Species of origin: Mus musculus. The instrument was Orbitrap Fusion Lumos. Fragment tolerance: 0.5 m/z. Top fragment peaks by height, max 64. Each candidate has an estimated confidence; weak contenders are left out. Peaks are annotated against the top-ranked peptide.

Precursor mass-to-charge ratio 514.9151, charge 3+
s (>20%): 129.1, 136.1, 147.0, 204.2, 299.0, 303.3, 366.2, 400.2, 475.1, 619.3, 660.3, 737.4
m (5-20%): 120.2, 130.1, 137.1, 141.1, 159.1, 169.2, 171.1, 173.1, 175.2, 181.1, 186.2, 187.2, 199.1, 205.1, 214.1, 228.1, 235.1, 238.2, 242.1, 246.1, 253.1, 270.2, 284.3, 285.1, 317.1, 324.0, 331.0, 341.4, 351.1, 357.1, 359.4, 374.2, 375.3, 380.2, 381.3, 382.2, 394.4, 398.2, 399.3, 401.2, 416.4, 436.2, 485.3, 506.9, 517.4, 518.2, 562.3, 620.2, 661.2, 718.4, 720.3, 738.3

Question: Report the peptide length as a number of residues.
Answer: Peptide length = 14 residues.

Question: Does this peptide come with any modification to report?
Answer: Yes. To be listed: oxidation on M5.

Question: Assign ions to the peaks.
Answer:
ion	m/z
y1	147.0
y2	204.2
y3	303.3
y4	374.2
y6	562.3
y7	619.3
y8	720.3
b3	400.2
b5	660.3
y1-H2O	129.1
y2-H2O	186.2
a2	235.1
imm Y	136.1
b3+i	401.2
y7+i	620.2
b5+i	661.2

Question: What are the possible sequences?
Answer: FDHIM(+15.99)YTGSTAVGK [99%]

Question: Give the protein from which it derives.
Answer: Aldehyde dehydrogenase, dimeric NADP-preferring (Aldh3a1, P47739), residues 181 to 194.

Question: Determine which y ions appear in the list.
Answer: y1, y2, y3, y4, y6, y7 and y8.